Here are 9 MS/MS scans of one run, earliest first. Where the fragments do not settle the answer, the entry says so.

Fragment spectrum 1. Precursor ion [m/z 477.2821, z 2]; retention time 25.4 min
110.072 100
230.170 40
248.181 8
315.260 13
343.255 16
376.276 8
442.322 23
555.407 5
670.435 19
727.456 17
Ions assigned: 110.07 is imm H, 230.17 is whole tag, 315.26 is a1, 343.26 is b1, 442.32 is b2, 555.41 is b3, 670.44 is b4, 727.46 is b5
Peptide: (tmt)-LVIDGHA
Confidence in the match: high
Not ruled out: -
Elemental formula: C40[13C]4H73N10[15N]O12; Backbone bonds with an ion: 5 of 6; Cleavage: one end was not made by the enzyme

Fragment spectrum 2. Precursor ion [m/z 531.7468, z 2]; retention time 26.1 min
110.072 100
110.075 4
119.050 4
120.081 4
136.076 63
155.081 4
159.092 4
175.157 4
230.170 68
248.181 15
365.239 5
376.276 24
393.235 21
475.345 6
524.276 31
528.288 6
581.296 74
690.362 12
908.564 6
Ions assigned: -
Peptide: unknown

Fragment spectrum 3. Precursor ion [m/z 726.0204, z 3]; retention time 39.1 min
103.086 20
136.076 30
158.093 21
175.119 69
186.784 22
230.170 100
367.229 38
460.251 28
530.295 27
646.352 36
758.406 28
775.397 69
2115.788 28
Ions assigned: 136.08 is imm Y, 158.09 is y1-NH3, 175.12 is y1, 230.17 is whole tag, 367.23 is b1, 460.25 is y4, 530.30 is b2, 646.35 is y6, 758.41 is b4, 775.40 is y7
Peptide: (tmt)-HYLDNTNQWESVGIDR
Confidence in the match: fairly high
Not ruled out: -
Elemental formula: C92[13C]4H143N26[15N]O31; Backbone bonds with an ion: 7 of 15; Cleavage: one end was not made by the enzyme

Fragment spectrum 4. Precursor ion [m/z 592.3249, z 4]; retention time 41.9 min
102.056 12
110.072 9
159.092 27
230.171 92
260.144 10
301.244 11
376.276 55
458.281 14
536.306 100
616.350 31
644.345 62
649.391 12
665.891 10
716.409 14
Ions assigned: 102.06 is imm E, 230.17 is whole tag, 260.14 is y2-NH3(2+), 301.24 is a1, 376.28 is y1, 458.28 is b2, 536.31 is y2, 616.35 is a4, 644.35 is b4, 649.39 is y3, 665.89 is b8(2+)
Peptide: (tmt)-VEGELSK(tmt)EEQELC(cam)K(tmt) isolated at M+1
Confidence in the match: fairly high
Not ruled out: -
Elemental formula: C93[13C]12H176N21[15N]3O34S; Backbone bonds with an ion: 6 of 13

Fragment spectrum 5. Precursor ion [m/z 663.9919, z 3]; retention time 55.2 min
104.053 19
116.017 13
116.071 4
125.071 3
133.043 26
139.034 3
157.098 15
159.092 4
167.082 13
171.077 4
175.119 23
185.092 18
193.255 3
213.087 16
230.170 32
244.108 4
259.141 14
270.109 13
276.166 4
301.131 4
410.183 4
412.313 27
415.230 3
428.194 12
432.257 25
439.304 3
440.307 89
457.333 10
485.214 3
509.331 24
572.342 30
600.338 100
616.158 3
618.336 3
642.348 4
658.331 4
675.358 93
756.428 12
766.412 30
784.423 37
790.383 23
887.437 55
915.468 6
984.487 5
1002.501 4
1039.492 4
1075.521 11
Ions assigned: 104.05 is imm M, 133.04 is imm C(cam), 157.10 is int GV, 159.09 is imm W, 167.08 is int PS-H2O, 175.12 is y1, 185.09 is int PS, 213.09 is int PD, 230.17 is whole tag, 244.11 is int GW, 259.14 is y2-NH3, 270.11 is int PDG, 276.17 is y2, 301.13 is int GWG, 412.31 is a2, 415.23 is y4-NH3, 432.26 is y4, 440.31 is b2, 572.34 is a3, 600.34 is b3, 618.34 is y5, 675.36 is y6, 756.43 is a5, 766.41 is b5-H2O, 784.42 is b5, 790.38 is y7, 887.44 is y8, 915.47 is b6, 984.49 is b7-H2O, 1002.50 is b7, 1075.52 is y10
Peptide: (tmt)-PLC(cam)PSMSTPDGWGVTR
Confidence in the match: high
Not ruled out: -
Elemental formula: C83[13C]4H137N22[15N]O26S2; Backbone bonds with an ion: 12 of 15

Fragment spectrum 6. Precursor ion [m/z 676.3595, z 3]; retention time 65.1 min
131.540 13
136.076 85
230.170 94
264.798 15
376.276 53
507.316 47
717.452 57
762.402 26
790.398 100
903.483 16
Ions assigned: 136.08 is imm Y, 230.17 is whole tag, 376.28 is y1, 507.32 is y2, 717.45 is y4, 762.40 is a5, 790.40 is b5, 903.48 is b6
Peptide: (tmt)-TC(cam)EGLLYNEPLMK(tmt) isolated at M+1
Confidence in the match: fairly high
Not ruled out: -
Elemental formula: C84[13C]8H150N18[15N]2O26S2; Backbone bonds with an ion: 5 of 12

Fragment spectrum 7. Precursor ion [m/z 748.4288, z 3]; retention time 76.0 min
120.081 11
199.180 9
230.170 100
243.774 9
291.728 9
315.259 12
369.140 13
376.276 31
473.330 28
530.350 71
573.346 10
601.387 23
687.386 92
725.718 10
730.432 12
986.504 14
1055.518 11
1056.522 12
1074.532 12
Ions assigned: 230.17 is whole tag, 315.26 is a1, 376.28 is y1, 473.33 is y2, 530.35 is y3, 573.35 is b3, 601.39 is y4, 687.39 is b4, 730.43 is y5, 986.50 is b7, 1055.52 is b8-H2O, 1056.52 is b8-H2O iso1
Peptide: (tmt)-LTENPSDSVLLLEAGPK(tmt) isolated at M+2
Confidence in the match: high
Not ruled out: -
Elemental formula: C94[13C]8H171N21[15N]2O32; Backbone bonds with an ion: 8 of 16

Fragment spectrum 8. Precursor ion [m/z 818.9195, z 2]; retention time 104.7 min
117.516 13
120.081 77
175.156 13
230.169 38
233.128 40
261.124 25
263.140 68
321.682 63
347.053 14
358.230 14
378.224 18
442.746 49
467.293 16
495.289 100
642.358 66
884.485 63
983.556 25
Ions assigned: 120.08 is imm F, 230.17 is whole tag, 233.13 is int PY-CO, 261.12 is int PY, 263.14 is y2, 358.23 is b2, 442.75 is b6(2+), 467.29 is a3, 495.29 is b3, 642.36 is b4, 884.49 is b6, 983.56 is b7
Peptide: (tmt)-AGHFIEVPYMPF
Confidence in the match: high
Not ruled out: -
Elemental formula: C77[13C]4H114N15[15N]O18S; Backbone bonds with an ion: 6 of 11; Cleavage: one end was not made by the enzyme

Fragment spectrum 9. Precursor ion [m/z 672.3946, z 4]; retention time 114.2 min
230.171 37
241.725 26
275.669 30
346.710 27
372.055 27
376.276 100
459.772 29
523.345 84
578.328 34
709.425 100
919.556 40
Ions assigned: 230.17 is whole tag, 376.28 is y1, 459.77 is b6(2+), 523.35 is y2, 578.33 is b3, 709.43 is y3, 919.56 is y5
Peptide: (tmt)-NPHILNLSPPLNLNPIWFK(tmt) isolated at M+1
Confidence in the match: fairly high
Not ruled out: -
Elemental formula: C123[13C]8H203N29[15N]2O29; Backbone bonds with an ion: 6 of 18

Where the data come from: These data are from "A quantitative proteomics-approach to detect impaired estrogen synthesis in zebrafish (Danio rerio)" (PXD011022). Derived from Danio rerio. Conditions of this sample: material: liver; time: 21 days exposure. Cleavage enzyme: trypsin. The peptides were measured on Q Exactive.